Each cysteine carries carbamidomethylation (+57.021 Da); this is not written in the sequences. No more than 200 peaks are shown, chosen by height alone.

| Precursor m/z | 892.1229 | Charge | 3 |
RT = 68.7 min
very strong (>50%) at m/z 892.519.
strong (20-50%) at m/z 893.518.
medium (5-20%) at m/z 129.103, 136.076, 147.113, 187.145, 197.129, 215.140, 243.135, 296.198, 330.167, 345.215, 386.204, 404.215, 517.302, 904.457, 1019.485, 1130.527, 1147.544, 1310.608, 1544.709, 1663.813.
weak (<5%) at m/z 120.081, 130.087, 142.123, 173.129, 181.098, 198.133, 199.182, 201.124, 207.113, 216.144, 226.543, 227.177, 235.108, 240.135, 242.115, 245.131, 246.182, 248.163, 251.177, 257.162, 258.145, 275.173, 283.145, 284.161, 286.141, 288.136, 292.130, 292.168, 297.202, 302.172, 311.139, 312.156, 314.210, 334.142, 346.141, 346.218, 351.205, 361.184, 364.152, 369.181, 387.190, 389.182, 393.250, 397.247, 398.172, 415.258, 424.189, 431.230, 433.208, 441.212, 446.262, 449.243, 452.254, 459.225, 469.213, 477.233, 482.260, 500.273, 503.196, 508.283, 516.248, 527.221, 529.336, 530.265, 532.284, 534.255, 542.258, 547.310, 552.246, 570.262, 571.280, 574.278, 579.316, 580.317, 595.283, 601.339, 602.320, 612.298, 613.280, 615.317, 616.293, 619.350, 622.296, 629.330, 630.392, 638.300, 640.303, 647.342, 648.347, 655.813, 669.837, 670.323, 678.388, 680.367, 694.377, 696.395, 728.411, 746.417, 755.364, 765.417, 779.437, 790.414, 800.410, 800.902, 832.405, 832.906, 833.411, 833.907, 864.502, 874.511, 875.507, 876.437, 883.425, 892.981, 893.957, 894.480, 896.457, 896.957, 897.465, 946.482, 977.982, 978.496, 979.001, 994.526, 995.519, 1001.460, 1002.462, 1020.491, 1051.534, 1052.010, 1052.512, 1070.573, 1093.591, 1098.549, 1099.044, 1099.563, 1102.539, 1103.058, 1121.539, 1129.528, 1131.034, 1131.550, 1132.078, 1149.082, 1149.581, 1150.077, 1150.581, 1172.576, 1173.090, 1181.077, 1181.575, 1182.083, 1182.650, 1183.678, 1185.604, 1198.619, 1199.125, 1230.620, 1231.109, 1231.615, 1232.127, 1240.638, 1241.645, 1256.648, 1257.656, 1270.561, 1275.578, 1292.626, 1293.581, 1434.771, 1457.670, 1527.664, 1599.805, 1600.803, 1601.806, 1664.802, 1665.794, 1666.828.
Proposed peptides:
* ITVTGTFYKPGPGDM(+15.99)VTQAFTTPTK (99%)
Monoisotopic mass: 2673.3360 Da | Matched intensity: 25% | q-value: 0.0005 | Organism: Fervidobacterium pennivorans | Measured neutral mass: 2673.347 Da | Order not shown by the fragments: I1-T2, G5-T6, P10-G11, P12-D14, T17-Q18
Peak annotations: Imm-F = 120.081; y1-18 = 129.103; y1-17 = 130.087; Imm-Y = 136.076; y1 = 147.113; a2 = 187.145; b2-18 = 197.129; b2-18 13C = 198.133; b2 = 215.140; b2 13C = 216.144; int. VTG-18 = 240.135; y2 = 248.163; int. VTG = 258.145; int. TVT-18 = 284.161; b3-18 = 296.198; b3-18 13C = 297.202; int. TVT = 302.172; b3 = 314.210; y3 = 345.215; y3 13C = 346.218; b4-18 = 397.247; b4 = 415.258; y4 = 446.262; y5 = 547.310; y11-17^2 = 612.298; y6 = 694.377; y14^2 = 755.364; y7 = 765.417; y16-64^2 = 800.410; y16^2 = 832.405; y16^2 13C = 832.906; y16^2 13C2 = 833.411; y16^2 13C3 = 833.907; y8-17 = 876.437; y17^2 = 896.457; y17^2 13C = 896.957; y17^2 13C2 = 897.465; b18-18^2 = 946.482; y18^2 = 977.982; y9 = 994.526; y19^2 = 1051.534; y10 = 1093.591; y21-18^2 = 1121.539; y22-64^2 = 1149.082; y22-64^2 13C = 1149.581; y22-64^2 13C2 = 1150.077; y22-64^2 13C3 = 1150.581; y22-17^2 = 1172.576; y22^2 = 1181.077; y22^2 13C = 1181.575; y22^2 13C2 = 1182.083; y23-64^2 = 1198.619; y23-64^2 13C = 1199.125; y23^2 = 1230.620; y11 = 1240.638; y11 13C = 1241.645; y16-64 = 1599.805; y16-64 13C = 1600.803; y16-64 13C2 = 1601.806; y16 = 1663.813

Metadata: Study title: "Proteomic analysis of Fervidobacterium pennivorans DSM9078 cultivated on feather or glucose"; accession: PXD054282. The material is from Fervidobacterium pennivorans DSM 9078. Experimental condition: strain: DSM 9078; genome: CP003260. enzyme=trypsin. Which instrument? Orbitrap Exploris 480.